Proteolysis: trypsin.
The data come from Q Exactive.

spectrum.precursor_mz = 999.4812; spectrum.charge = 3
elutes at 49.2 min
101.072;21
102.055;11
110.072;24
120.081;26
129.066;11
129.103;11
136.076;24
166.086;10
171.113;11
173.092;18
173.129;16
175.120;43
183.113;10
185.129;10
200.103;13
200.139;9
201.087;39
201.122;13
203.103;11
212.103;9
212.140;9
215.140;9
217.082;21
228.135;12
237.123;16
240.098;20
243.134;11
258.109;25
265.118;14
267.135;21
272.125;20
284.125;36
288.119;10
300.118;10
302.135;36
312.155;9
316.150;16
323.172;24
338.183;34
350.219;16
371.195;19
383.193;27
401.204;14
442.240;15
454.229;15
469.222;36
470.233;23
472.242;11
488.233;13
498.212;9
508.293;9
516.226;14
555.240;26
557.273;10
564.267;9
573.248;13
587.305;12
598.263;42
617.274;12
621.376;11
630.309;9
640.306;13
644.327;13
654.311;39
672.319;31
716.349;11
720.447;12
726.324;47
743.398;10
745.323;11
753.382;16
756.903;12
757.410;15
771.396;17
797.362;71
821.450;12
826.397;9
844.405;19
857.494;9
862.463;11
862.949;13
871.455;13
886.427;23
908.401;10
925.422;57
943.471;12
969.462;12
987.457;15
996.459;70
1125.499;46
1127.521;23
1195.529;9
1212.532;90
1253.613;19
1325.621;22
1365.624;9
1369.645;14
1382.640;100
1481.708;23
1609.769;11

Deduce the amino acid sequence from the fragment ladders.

Precursor m/z 999.4812, charge 3+, neutral mass 2995.422 Da.

The y ions, taken from the C-terminus, build up from water plus a proton (19.018):
y1 175.120: +156.102 = R
y2 338.183: +163.063 = Y
y3 469.222: +131.039 = M
y4 598.263: +129.041 = E
y5 726.324: +128.061 = Q
y6 797.362: +71.038 = A
y7 925.422: +128.060 = Q
y8 996.459: +71.037 = A
y9 1125.499: +129.040 = E
y10 1212.532: +87.033 = S
y11 1325.621: +113.089 = L/I
y12 1382.640: +57.019 = G
y13 1481.708: +99.068 = V
y14 1609.769: +128.061 = Q
MH+ - last y ion: 1386.66 = a gap (residues unknown)

Reading from the N-terminal end, the b series starts at a proton (1.007):
b2 201.087: +200.080 = a gap that fits A + E (order open)
b3 302.135: +101.048 = T
b4 401.204: +99.069 = V
b5 516.226: +115.022 = D
b6 573.248: +57.022 = G
b7 672.319: +99.071 = V
b8 771.396: +99.077 = V
b9 886.427: +115.031 = D
b10 987.457: +101.030 = T

b 987.457 plus y 1609.769 differs from the neutral mass plus two protons by 400.21 = a gap (residues unknown)

The steps fix [gap 200.080]TVDGVVDT[gap 400.21]QVGLSEAQAQEMYR, where a mass stands for residues that they leave open. Leu and Ile weigh the same, so both are written L.

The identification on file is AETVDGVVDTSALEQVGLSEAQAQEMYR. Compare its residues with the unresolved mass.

200.080 = AE (calculated 200.080)
400.21 = SALE (calculated 400.196)
The peptide's calculated mass is 2995.408 Da.

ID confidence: secure
Assigned peaks: 101.072 immonium Q; 102.055 immonium E; 136.076 immonium Y; 171.113 int GL; 173.092 a(2); 173.129 int TV-CO; 175.120 y(1); 183.113 int TV-H2O; 185.129 int AL; 200.103 int AQ; 200.139 int QV-CO; 201.087 b(2); 201.122 int TV; 215.140 int LE-CO; 217.082 int DT; 228.135 int QV; 240.098 int EQ-H2O; 243.134 int LE; 258.109 int EQ; 272.125 int VDG; 284.125 b(3)-H2O; 288.119 int SEA; 302.135 b(3); 316.150 int TVD; 338.183 y(2); 371.195 int LEQ; 383.193 b(4)-H2O; 401.204 b(4); 469.222 y(3); 488.233 a(5); 516.226 b(5); 555.240 b(6)-H2O; 573.248 b(6); 598.263 y(4); 644.327 a(7); 654.311 b(7)-H2O; 672.319 b(7); 726.324 y(5); 743.398 a(8); 753.382 b(8)-H2O; 771.396 b(8); 797.362 y(6); 886.427 b(9); 908.401 y(7)-NH3; 925.422 y(7); 969.462 b(10)-H2O; 987.457 b(10); 996.459 y(8); 1125.499 y(9); 1127.521 b(12)-H2O; 1212.532 y(10); 1325.621 y(11); 1365.624 y(12)-NH3; 1369.645 b(14)-H2O; 1382.640 y(12); 1481.708 y(13); 1609.769 y(14)